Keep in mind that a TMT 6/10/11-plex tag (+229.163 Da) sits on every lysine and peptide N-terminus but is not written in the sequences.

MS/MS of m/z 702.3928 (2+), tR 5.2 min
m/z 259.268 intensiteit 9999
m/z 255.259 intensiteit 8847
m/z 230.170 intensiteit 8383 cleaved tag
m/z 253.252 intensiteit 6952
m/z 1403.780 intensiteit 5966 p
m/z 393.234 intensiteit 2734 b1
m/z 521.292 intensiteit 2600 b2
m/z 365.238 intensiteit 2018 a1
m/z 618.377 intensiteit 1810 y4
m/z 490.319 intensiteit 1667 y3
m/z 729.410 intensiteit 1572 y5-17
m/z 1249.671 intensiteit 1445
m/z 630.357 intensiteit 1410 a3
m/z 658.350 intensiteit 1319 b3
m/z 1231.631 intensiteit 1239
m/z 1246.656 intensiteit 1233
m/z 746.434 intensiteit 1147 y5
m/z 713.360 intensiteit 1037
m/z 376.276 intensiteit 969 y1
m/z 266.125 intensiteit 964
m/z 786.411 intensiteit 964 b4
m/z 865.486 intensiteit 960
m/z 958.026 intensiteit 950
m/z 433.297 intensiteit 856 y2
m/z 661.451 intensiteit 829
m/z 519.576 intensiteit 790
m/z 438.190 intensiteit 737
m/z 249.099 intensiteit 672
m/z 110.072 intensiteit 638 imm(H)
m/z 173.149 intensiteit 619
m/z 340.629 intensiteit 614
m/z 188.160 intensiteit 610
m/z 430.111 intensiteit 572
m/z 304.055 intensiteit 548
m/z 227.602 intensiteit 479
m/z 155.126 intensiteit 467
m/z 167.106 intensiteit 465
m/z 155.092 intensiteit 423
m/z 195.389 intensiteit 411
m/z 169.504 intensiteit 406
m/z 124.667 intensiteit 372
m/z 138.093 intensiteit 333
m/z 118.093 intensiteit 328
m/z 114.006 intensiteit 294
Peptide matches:
1. YQHQQGGK	99%
PTMs: only the fixed ones | Matched intensity: 44% | Measured neutral mass: 1402.771 Da | Order not fixed by the main ion series: none

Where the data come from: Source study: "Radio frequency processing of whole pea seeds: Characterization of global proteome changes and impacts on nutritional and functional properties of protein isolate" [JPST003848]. Organism of origin: Lathyrus oleraceus subsp. oleraceus. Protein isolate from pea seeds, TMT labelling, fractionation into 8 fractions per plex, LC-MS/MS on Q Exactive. Conditions of this sample: material: seed protein isolate. The sample was digested using trypsin. Instrument for these spectra: Q Exactive.